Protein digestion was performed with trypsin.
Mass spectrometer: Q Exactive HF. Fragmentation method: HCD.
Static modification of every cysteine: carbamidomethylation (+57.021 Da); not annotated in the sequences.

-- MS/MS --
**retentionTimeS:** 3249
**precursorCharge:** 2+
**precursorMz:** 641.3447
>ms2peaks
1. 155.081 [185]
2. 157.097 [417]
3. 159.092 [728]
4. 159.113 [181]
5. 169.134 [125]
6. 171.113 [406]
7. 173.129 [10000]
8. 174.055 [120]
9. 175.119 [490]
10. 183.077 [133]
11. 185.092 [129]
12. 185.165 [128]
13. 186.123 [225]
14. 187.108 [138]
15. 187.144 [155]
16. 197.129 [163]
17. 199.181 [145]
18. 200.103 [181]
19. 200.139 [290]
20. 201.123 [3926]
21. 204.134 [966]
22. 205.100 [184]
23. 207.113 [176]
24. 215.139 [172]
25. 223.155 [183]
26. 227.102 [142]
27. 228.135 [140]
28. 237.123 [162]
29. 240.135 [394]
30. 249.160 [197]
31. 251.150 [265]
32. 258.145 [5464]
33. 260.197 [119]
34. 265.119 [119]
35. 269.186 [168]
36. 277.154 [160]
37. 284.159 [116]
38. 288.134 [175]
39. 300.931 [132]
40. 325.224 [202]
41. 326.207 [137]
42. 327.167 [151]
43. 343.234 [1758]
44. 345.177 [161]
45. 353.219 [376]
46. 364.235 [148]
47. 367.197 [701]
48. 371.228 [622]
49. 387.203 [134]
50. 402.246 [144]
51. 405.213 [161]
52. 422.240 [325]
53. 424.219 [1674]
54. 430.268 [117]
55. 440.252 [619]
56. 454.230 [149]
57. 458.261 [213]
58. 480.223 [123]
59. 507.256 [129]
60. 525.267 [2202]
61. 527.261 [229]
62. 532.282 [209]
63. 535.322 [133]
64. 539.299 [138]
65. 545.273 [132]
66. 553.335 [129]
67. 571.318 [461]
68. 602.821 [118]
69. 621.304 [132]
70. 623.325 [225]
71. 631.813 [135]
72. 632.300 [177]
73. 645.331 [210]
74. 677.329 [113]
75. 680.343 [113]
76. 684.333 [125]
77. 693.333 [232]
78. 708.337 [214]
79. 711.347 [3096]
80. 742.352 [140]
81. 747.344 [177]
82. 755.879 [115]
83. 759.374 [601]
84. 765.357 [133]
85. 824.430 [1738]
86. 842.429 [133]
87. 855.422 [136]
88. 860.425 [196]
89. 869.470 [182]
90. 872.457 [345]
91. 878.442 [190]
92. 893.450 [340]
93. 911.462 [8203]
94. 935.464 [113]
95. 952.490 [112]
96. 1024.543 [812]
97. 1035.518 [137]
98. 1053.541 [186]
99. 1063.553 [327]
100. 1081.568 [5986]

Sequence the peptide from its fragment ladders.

Neutral precursor mass: 1280.675 Da, from m/z 641.3447 at charge 2+.

y ions in order from the C-terminus, measured from water plus a proton (19.018):
y2 204.134: +185.116 = perhaps G + K (order unknown)
y3 367.197: +163.063 = Y
y4 424.219: +57.022 = G
y5 525.267: +101.048 = T
y6 711.347: +186.080 = W
y7 824.430: +113.083 = L/I
y8 911.462: +87.032 = S
y9 1024.543: +113.081 = L/I
y10 1081.568: +57.025 = G
From the last y ion up to MH+: 200.11 = perhaps L/I + S, or T + V (order unknown)

b series (read from the N-terminus; start 1.007, a proton):
b2 201.123: +200.116 = perhaps L/I + S, or T + V (order unknown)
b3 258.145: +57.022 = G
b4 371.228: +113.083 = L/I
b5 458.261: +87.033 = S

These steps get as far as [200.116 Da]GLSLWTGY[185.116 Da], leaving the gaps open. L is written for L/I.

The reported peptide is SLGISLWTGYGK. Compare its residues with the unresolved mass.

200.116 = SL (calculated 200.116)
185.116 = GK (calculated 185.116)
Total: 1280.676 Da calculated, 1280.675 Da from the precursor.

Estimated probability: 99%
Matched peaks: 204.134 y2, 367.197 y3, 424.219 y4, 525.267 y5, 711.347 y6, 824.430 y7, 911.462 y8, 1024.543 y9, 1081.568 y10, 201.123 b2, 258.145 b3, 371.228 b4, 458.261 b5, 186.123 y2-H2O, 187.108 y2-NH3, 507.256 y5-H2O, 693.333 y6-H2O, 893.450 y8-H2O, 1063.553 y10-H2O, 532.282 y10-H2O(2+), 240.135 b3-H2O, 353.219 b4-H2O, 440.252 b5-H2O, 553.335 b6-H2O, 173.129 a2, 343.234 a4, 430.268 a5, 171.113 LG internal, 288.134 WT internal, 387.203 SLW internal, 159.092 imm(W)